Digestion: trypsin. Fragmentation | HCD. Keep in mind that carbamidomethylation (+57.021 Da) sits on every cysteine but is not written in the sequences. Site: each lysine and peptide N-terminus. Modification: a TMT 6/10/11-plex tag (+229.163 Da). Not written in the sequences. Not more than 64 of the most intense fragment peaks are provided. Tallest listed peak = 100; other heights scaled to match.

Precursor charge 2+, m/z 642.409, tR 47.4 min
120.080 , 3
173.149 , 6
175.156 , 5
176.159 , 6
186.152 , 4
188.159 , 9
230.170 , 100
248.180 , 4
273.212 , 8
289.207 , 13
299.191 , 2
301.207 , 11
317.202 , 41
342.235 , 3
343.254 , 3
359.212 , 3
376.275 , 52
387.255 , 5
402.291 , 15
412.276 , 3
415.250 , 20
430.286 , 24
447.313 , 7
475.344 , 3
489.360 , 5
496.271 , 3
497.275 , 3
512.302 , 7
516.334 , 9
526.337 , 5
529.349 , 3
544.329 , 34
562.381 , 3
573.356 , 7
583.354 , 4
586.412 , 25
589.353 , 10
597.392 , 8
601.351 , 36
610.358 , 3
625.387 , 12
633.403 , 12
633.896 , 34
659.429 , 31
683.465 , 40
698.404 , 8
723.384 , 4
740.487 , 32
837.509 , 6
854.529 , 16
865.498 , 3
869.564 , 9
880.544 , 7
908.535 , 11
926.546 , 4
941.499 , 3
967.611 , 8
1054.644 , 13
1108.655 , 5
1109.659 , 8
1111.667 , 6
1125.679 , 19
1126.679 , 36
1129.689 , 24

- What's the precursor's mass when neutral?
  1282.803 Da = 2 × (m/z − 1.00728).

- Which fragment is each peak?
  376.275: y1 +K
489.360: y2 +L
586.412: y3 +P
683.465: y4 +P
342.235: y4^2
740.487: y5 +G
854.529: y6 +N
967.611: y7 +L
317.202: b1 +S
430.286: b2 +L
544.329: b3 +N
601.351: b4 +G
698.404: b5 +P
908.535: b7 +PL
837.509: y6-NH3
412.276: b2-H2O
289.207: a1
402.291: a2
516.334: a3
573.356: a4
880.544: a7
633.403: precursor-H2O^2
633.896: precursor-NH3^2
230.170: whole tag

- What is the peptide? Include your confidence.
  SLNGPPLK (0.99)

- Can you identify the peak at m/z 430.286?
  You are looking at b2 at m/z 430.286, which corresponds to the first 2 residues (SL), charge 1+.

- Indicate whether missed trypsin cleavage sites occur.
  Missed sites: 0.